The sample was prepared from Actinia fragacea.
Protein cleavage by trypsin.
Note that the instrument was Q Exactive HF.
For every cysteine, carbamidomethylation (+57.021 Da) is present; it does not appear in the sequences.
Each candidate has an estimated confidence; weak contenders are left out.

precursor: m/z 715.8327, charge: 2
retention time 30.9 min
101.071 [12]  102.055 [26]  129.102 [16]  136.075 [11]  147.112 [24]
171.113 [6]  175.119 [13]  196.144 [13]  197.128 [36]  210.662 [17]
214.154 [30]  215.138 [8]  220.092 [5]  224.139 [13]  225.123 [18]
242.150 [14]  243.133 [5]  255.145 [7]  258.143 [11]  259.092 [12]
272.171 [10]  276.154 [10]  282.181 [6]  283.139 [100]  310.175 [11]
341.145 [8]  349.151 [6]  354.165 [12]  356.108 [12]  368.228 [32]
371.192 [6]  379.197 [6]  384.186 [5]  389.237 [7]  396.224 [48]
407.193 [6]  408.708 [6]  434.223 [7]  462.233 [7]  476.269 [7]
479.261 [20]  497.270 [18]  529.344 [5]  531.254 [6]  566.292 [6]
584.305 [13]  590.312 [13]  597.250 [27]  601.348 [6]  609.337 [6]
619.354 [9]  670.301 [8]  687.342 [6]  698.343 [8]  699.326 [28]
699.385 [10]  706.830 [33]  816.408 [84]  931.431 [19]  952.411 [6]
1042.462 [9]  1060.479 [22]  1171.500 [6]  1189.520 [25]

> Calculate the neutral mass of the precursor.
In daltons, 1429.651, from (m/z − 1.00728) × 2.

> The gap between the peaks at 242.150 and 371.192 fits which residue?
The peaks are 129.042 apart, matching glutamate (E) with residue mass 129.043.

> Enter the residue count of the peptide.
Peptide length = 12 residues.

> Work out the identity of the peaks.
101.071 a1, 102.055 E immonium, 129.102 y1-18, 147.112 y1, 214.154 a2, 215.138 int LE-28, 224.139 b2-18, 225.123 b2-17, 242.150 b2, 243.133 int LE, 258.143 y2-18, 259.092 int EE, 276.154 y2, 341.145 int PEN, 354.165 b3-17, 371.192 b3, 389.237 y3, 408.708 y7^2, 476.269 y4, 590.312 y5, 597.250 b5-18, 670.301 int PENSLE, 706.830 parent-18^2, 816.408 y7, 931.431 y8, 1042.462 y9-18, 1060.479 y9, 1171.500 y10-18, 1189.520 y10

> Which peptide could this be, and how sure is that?
QLEEDPENSLEK
Confidence in the match: 99%